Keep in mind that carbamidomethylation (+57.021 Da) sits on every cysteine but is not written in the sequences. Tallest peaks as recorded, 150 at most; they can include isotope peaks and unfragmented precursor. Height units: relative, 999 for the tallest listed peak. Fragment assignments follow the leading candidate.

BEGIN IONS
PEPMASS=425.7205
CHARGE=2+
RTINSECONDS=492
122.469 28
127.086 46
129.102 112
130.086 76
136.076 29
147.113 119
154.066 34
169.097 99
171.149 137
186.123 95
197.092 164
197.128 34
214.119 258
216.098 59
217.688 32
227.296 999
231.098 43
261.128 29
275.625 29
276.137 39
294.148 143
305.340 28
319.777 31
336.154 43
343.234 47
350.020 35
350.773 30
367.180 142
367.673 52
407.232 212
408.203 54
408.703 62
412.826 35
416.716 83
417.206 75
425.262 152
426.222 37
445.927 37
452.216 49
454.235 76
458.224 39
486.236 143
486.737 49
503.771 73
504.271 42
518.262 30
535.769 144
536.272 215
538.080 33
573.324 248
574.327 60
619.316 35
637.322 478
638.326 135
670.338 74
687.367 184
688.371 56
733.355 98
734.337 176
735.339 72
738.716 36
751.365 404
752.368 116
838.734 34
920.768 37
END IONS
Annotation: y1 +K (147.113), y2 +M(+15.99) (294.148), y3 +L (407.232), y4 +E (536.272), y5 +T (637.322), y6 +N (751.365), b2 +VN (214.119), y1-H2O (129.102), y1-NH3 (130.086), y2-H2O (276.137), y3-CH4SO (343.234), y4-H2O (518.262), y5-CH4SO (573.324), y5-H2O (619.316), y6-CH4SO (687.367), y6-H2O (733.355), y6-NH3 (734.337), y6-H2O++ (367.180), y6-NH3++ (367.673), b2-NH3 (197.092), a2 (186.123), parent-H2O++ (416.716), parent-NH3++ (417.206), internal-NT (216.098), internal-TE (231.098), internal-LM(+15.99) (261.128), internal-NTEL (458.224), y5-CH4SO M+1 (574.327), y5 M+1 (638.326), y6-CH4SO M+1 (688.371), y6-NH3 M+1 (735.339), y6 M+1 (752.368)
Sequence: VNTELM(+15.99)K
Chance of being right: 99%
Other contenders: none close
Calculated monoisotopic mass: 849.4266 Da; Precursor mass error: -0.2 ppm; Backbone bonds with an ion: 6 of 6; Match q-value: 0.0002; From protein: Tripeptidyl-peptidase 1 (TPP1, O14773); Taxon: Homo sapiens; Neutral mass: 849.426 Da

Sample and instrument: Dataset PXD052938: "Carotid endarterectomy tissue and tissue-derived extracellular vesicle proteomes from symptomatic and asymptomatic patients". The material is from Homo sapiens. Cleaved with trypsin. Spectra were acquired by HCD fragmentation; the instrument was Orbitrap Exploris 480.